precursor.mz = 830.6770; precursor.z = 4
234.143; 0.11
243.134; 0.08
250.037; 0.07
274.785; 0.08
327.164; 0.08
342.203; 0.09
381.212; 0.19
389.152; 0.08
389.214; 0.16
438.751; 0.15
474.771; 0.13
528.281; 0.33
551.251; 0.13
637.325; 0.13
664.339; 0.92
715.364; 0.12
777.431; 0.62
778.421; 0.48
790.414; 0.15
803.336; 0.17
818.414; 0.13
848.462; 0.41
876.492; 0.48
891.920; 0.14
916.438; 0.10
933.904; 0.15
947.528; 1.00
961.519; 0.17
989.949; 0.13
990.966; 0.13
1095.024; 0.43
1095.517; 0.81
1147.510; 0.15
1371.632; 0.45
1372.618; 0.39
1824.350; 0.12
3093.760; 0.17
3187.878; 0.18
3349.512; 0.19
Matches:
1. VAHENIIVALAPLLENNHPTQEIC[Carbamidomethyl]DFFSK (0.90)
Modified residues: carbamidomethylation on C24
Chemical formula: C149H231N39O45S
Bonds covered: 13 of 28
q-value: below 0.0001
Neutral mass: 3318.679 Da
Stretches of unproven order: V1-N5, L10-A11, P12-L13, L14-H18, P19-E22, C24-D25, S28-K29
Peak annotations:
234.143	y2
243.134	int(LE)
327.164	int(PTQ)
381.212	y3
389.214	b7(2+)
438.751	b8(2+)
528.281	y4
551.251	b5
664.339	b6
777.431	b7
803.336	y6
876.492	b8
916.438	y7
947.528	b9
989.949	y16(2+)
1095.024	y18(2+)
1095.517	y18(2+) M+1
1371.632	y11

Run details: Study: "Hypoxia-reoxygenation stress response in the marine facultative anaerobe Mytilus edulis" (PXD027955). The origin of the sample is Mytilus edulis. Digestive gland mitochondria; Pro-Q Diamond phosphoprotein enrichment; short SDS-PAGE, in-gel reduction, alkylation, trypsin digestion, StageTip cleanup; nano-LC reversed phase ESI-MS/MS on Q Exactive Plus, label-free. Conditions of this sample: material: digestive gland mitochondria; extract: phosphoprotein enrichment; treatment: normoxic control. The sample was digested using trypsin.